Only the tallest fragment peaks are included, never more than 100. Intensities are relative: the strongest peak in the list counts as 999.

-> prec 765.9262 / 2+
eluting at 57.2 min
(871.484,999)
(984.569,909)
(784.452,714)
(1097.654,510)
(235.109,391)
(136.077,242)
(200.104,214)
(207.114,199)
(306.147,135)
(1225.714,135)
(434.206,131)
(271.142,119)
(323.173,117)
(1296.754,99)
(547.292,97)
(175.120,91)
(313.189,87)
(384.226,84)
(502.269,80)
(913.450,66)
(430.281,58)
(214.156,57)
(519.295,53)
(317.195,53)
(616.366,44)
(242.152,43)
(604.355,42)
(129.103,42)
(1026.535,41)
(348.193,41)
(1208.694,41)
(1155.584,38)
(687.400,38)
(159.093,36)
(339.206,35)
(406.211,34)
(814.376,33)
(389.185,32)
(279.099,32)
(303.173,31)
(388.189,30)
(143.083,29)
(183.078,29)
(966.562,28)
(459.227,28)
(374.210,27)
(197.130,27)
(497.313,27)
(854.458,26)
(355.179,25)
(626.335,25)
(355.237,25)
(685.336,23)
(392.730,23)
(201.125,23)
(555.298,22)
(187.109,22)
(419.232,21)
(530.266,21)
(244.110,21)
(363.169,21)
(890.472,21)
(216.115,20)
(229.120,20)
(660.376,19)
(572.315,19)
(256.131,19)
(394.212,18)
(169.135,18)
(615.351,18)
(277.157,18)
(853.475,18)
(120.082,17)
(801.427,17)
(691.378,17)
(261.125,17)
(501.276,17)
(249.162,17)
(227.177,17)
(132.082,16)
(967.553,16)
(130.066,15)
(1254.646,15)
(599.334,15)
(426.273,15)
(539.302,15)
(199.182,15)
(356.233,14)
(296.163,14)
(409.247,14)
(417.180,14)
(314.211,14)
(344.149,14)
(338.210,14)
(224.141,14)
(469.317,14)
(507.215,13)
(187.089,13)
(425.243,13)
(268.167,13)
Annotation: {"y1 +R": 175.120, "y3 +AA": 317.195, "y4 +L": 430.281, "y5 +W": 616.366, "y6 +A": 687.400, "y7 +P": 784.452, "y7 2+": 392.730, "y8 +S": 871.484, "y9 +L": 984.569, "y10 +L": 1097.654, "y11 +Q": 1225.714, "y12 +A": 1296.754, "b2 +YA": 235.109, "b3 +A": 306.147, "b4 +Q": 434.206, "b5 +L": 547.292, "b6 +L": 660.376, "y5-NH3": 599.334, "y8-H2O": 853.475, "y8-NH3": 854.458, "y9-H2O": 966.562, "y11-NH3": 1208.694, "y11-H2O 2+": 604.355, "b4-NH3": 417.180, "b5-NH3": 530.266, "a2": 207.114, "a4": 406.211, "a5": 519.295, "internal-AA": 143.083, "internal-LL-CO": 199.182, "internal-AQ": 200.104, "internal-LS": 201.125, "internal-QL-CO": 214.156, "internal-LL": 227.177, "internal-QL": 242.152, "internal-SPA": 256.131, "internal-AAQ": 271.142, "internal-AQL": 313.189, "internal-LLS": 314.211, "internal-PAW": 355.179, "internal-QLL": 355.237, "internal-AAQL": 384.226, "internal-AQLL": 426.273, "internal-PAWLA": 539.302, "immonium Y": 136.077, "immonium W": 159.093}
Call: YAAQLLSPAWLAAR
Certainty: high, 99%
Modifications: none; Molecular formula: C72H111N19O18; Theoretical neutral mass: 1529.8354 Da; Precursor error: +1.6 ppm; Bonds covered: 11 of 13; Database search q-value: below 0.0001; Protein: RuvB-like helicase (LOC113495045, A0A7E5VM91); Organism: Trichoplusia ni; Order not fixed by the main ion series: Y1-A2

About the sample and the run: The biological material was derived from Trichoplusia ni. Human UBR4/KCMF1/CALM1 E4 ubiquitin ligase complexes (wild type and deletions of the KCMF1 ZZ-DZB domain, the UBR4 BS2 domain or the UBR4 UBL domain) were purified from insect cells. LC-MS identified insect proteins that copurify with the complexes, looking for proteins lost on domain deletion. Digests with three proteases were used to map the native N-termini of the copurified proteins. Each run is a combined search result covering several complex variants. Experimental condition: strain: High Five cells; material: purified recombinant human UBR4/KCMF1/CALM1 complex with copurified insect proteins; extract: HisTrap affinity and size-exclusion purification. Proteins were cut into peptides with trypsin. Fragmentation: HCD; instrument: Orbitrap Exploris 480.